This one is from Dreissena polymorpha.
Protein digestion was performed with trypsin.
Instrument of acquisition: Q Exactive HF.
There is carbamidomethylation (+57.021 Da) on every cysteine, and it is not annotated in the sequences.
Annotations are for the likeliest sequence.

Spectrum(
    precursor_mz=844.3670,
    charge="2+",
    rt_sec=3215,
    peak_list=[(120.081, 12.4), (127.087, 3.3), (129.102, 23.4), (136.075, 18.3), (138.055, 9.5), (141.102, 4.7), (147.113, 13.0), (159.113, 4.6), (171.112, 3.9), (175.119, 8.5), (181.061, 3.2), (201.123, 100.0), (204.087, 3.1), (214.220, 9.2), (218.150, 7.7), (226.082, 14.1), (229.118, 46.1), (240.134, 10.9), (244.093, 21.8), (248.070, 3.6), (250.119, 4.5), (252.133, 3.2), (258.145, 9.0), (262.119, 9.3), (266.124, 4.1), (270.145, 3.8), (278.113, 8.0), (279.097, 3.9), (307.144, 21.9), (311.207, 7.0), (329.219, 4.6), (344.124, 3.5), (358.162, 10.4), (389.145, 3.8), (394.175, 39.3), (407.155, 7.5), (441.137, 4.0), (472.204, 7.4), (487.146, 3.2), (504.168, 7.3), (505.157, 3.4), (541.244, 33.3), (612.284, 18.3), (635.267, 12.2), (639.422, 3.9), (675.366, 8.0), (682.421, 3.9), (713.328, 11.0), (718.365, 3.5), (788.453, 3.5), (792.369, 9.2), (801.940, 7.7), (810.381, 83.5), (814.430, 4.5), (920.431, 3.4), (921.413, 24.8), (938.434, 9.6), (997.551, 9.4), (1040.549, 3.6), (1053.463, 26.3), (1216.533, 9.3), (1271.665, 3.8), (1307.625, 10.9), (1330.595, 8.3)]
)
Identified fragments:
mz,ion
147.113,y(1)
307.144,y(2)
394.175,y(3)
541.244,y(4)
612.284,y(5)
713.328,y(6)
810.381,y(7)
938.434,y(8)
1053.463,y(9)
1216.533,y(10)
229.118,b(2)
358.162,b(3)
472.204,b(4)
635.267,b(5)
129.102,y(1)-H2O
792.369,y(7)-H2O
920.431,y(8)-H2O
921.413,y(8)-NH3
201.123,a(2)
226.082,int EN-H2O
244.093,int EN
248.070,int SC
250.119,int NY-CO
252.133,int PTA-H2O
270.145,int PTA
278.113,int NY
279.097,int YD
389.145,int ENY-H2O
407.155,int ENY
120.081,imm(F)
136.075,imm(Y)
Matches:
1) DIENYDQPTAFSCK (high, 99%)
Molecular formula: C72H106N18O27S
Calculated mass: 1686.7196 Da
Mass error: -0.1 ppm
Matched intensity: 76%
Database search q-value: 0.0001
Taxon: Dreissena polymorpha
Order taken from the database: D1-I2